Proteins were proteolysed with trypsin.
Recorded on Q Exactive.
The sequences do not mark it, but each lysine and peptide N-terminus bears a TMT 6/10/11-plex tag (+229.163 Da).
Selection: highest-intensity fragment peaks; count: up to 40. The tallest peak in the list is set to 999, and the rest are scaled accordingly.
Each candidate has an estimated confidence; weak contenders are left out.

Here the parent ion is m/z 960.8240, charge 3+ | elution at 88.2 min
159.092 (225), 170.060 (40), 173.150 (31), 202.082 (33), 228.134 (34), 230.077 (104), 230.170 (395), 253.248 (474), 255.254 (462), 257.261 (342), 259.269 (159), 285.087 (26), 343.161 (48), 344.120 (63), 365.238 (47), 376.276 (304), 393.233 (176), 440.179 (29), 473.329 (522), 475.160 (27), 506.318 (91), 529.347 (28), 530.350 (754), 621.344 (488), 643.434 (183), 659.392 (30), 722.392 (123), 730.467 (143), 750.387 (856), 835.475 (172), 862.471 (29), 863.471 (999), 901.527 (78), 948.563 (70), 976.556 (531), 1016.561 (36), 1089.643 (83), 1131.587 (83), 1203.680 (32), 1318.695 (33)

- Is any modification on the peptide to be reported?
  No, none to report.

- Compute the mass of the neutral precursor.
  The m/z less the proton mass (1.00728), all multiplied by 3, is 2879.450 Da.

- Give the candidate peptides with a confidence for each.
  {"YLDELILNDNMWDDGNSLGPK": "99%"}

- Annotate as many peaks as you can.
  159.092  immonium W
202.082  internal-NS
228.134  internal-LN
230.077  internal-ND
230.170  intact tag
343.161  internal-LND
344.120  internal-NDN
365.238  a1
376.276  y1
393.233  b1
473.329  y2
475.160  internal-NDNM
506.318  b2
530.350  y3
621.344  b3
643.434  y4
722.392  a4
730.467  y5
750.387  b4
835.475  a5
863.471  b5
901.527  y7
948.563  a6
976.556  b6
1016.561  y8
1089.643  b7
1131.587  y9
1203.680  b8

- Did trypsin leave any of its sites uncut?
  Zero.